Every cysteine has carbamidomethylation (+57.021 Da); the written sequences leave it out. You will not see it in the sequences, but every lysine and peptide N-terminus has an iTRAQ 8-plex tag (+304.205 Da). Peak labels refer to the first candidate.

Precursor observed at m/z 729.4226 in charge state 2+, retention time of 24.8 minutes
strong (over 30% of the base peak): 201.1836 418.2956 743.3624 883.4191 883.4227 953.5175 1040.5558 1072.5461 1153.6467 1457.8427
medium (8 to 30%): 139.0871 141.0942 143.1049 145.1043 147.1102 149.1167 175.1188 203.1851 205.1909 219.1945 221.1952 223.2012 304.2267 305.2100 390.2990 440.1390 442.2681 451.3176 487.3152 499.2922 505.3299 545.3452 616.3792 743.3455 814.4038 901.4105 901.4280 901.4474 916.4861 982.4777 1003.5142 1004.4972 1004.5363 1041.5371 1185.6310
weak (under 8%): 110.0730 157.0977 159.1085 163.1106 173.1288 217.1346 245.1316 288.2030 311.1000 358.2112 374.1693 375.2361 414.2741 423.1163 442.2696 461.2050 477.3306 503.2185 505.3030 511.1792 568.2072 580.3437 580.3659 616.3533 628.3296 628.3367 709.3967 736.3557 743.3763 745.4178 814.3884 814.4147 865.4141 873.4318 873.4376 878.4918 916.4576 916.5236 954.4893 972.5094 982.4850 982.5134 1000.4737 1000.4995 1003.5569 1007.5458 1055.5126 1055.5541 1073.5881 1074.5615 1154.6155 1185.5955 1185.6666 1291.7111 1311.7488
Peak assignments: 305.2100 = whole tag; 390.2990 = a1; 418.2956 = b1; 451.3176 = y1; 477.3306 = a2; 487.3152 = b2-H2O; 505.3299 = b2; 580.3659 = y2; 709.3967 = y3; 878.4918 = b5; 953.5175 = y5; 1007.5458 = b6; 1040.5558 = y6; 1457.8427 = parent
What it could be:
1) ISPFEEK (probable)
Modifications: only the fixed ones; Precursor error: -5.5 ppm; Protein: Malate dehydrogenase, mitochondrial (MDH2, K0J107); Residues: 308-314; Taxon: Felis catus

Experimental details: The sample originates from Felis catus. Sample details: time: 7 days post-infection. Proteins were digested with trypsin. What were the spectra measured on? TripleTOF 5600.